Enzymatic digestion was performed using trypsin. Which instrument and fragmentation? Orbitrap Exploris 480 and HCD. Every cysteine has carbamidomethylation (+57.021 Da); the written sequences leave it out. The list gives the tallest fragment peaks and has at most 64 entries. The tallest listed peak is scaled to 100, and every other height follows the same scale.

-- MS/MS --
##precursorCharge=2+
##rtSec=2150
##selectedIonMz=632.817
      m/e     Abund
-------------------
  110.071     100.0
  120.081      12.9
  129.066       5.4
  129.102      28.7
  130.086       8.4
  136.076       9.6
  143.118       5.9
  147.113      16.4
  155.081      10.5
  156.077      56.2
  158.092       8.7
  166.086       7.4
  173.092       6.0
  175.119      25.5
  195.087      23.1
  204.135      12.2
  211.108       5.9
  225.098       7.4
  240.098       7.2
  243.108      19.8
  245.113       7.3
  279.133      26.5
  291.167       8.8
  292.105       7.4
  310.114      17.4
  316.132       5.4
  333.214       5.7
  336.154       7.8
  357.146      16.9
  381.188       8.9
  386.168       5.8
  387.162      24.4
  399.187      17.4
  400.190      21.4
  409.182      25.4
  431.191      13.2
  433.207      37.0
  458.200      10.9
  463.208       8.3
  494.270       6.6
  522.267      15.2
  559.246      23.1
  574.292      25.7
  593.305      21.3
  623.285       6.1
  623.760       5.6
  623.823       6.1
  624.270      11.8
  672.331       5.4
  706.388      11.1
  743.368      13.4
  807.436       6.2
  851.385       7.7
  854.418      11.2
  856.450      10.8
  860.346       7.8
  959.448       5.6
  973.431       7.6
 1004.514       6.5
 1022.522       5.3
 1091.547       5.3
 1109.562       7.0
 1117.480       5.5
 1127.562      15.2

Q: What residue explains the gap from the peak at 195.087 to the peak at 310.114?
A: The difference is 115.027, which corresponds to aspartate (D), residue mass 115.027.

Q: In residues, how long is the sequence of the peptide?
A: Its length is 13 residues.

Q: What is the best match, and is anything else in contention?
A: HGDVIAITAGSSH
Estimated confidence: firm, 99%

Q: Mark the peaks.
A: 110.07 imm(H), 129.07 AG internal, 155.08 TA-H2O internal, 156.08 y1, 173.09 TA internal, 195.09 b2, 225.10 y2-H2O, 243.11 y2, 292.11 b3-H2O, 310.11 b3, 381.19 a4, 387.16 y4, 409.18 b4, 458.20 y5, 494.27 a5, 522.27 b5, 559.25 y6, 593.31 b6, 672.33 y7, 706.39 b7, 743.37 y8, 807.44 b8, 856.45 y9, 1004.51 b11-H2O, 1022.52 b11, 1091.55 b12-H2O, 1109.56 b12, 1127.56 y12